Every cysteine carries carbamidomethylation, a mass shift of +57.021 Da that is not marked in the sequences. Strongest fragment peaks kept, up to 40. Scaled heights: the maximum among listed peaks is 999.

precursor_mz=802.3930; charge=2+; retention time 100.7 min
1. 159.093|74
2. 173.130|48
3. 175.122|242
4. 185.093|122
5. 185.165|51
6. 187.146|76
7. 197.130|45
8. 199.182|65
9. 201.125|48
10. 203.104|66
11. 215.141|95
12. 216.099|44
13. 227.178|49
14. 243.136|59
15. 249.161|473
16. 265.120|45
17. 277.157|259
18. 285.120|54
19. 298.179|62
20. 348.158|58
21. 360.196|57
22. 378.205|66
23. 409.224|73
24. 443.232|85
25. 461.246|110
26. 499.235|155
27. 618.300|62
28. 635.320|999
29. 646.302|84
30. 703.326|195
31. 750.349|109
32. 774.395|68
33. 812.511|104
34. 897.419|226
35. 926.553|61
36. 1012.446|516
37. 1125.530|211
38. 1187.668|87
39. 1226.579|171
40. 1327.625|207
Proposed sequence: LYTTIDFDPEAYR
Confidence: 99%
Alternatives: none close
Formula: C74H106N16O24; Cleavages seen: 9 of 12; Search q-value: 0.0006; Protein: Peptidase M20 dimerisation domain-containing protein (A0A8R2APB7); Protein positions: 327-339; Species: Bombyx mori; Neutral mass: 1602.771 Da
Interpreted peaks: 175.122: y1, 185.093: internal TT-H2O, 187.146: internal TI-CO, 197.130: internal TI-H2O, 203.104: internal TT, 215.141: internal TI, 249.161: a2, 265.120: internal YT, 277.157: b2, 360.196: b3-H2O, 378.205: b3, 409.224: y3, 461.246: b4-H2O, 635.320: y5, 750.349: y6, 897.419: y7, 1012.446: y8, 1125.530: y9, 1226.579: y10, 1327.625: y11

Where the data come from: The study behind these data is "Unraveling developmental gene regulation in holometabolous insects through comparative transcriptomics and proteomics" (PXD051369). Material from Bombyx mori was analysed. Recorded for this sample: material: whole animal; time: egg, freshly laid (white); stage: egg. The enzyme used for digestion was trypsin. The fragmentation method was HCD, and the measurements were made on Orbitrap Exploris 480.